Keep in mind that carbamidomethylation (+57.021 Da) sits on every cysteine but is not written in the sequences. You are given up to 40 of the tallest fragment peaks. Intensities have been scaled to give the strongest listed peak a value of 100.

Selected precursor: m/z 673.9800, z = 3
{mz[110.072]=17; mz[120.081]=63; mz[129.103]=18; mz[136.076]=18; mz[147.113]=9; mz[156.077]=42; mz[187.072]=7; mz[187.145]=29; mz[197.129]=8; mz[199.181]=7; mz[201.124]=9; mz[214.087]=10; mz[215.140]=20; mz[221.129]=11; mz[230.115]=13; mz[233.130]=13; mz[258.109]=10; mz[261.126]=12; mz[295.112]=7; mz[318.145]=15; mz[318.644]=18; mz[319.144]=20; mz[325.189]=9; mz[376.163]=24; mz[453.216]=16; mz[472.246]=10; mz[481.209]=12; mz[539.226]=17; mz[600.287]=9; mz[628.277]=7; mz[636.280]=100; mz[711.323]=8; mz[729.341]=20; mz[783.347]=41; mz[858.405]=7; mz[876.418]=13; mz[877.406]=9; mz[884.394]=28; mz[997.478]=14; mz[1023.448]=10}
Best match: ITQEAGEFM[+15.9949]ITFPYGYH
Conf.: high, 99%
Next best: n/a
Modified residues: oxidation on M9 | Backbone bonds with an ion: 12 of 16 | Residues the ladder does not order: I1-T2, Q3-E4, A5-E7
Fragment ions: 156.077 [y1]; 319.144 [y2]; 376.163 [y3]; 539.226 [y4]; 636.280 [y5]; 318.644 [y5++]; 783.347 [y6]; 884.394 [y7]; 997.478 [y8]; 215.140 [b2]; 472.246 [b4]; 729.341 [b7]; 876.418 [b8]; 1023.448 [b9]; 197.129 [b2-H2O]; 325.189 [b3-H2O]; 711.323 [b7-H2O]; 858.405 [b8-H2O]; 187.145 [a2]; 187.072 [internal GE]; 230.115 [internal TQ]; 258.109 [internal QE]; 261.126 [internal M[+15.9949]I]; 295.112 [internal FM[+15.9949]]; 318.145 [internal PYG]; 481.209 [internal PYGY]; 110.072 [imm(H)]; 120.081 [imm(F)]; 136.076 [imm(Y)]

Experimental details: organism=Homo sapiens. Fragmentation | HCD.